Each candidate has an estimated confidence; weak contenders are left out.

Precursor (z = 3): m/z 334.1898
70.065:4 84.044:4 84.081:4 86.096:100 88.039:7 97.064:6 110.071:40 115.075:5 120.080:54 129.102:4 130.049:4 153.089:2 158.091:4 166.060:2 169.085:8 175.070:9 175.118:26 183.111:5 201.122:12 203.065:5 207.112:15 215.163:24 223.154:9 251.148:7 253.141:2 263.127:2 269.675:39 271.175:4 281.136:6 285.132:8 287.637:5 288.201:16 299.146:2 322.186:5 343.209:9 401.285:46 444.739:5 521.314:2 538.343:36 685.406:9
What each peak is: 175.12 -> y1 | 288.20 -> y2 | 401.29 -> y3 | 538.34 -> y4 | 269.68 -> y4(2+) | 685.41 -> y5 | 343.21 -> y5(2+) | 158.09 -> y1-17 | 271.18 -> y2-17 | 521.31 -> y4-17 | 201.12 -> a2 | 175.07 -> int. DS-28 | 203.07 -> int. DS | 223.15 -> int. HI-28 | 251.15 -> int. HI | 285.13 -> int. FH | 86.10 -> imm(L/I) | 88.04 -> imm(D) | 110.07 -> imm(H) | 120.08 -> imm(F)
Proposed sequence: LDSFHIIR
Certainty: 98%
Chemical formula: C46H73N13O12 | Matched intensity: 79% | Bonds covered: 5 of 7 | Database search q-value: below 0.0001 | Residues the ladder does not order: L1-S3

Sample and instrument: Source species: Mytilus edulis. Sample details: material: digestive gland mitochondria; extract: phosphoprotein enrichment; treatment: normoxic control. Protease: trypsin. Which instrument? Q Exactive.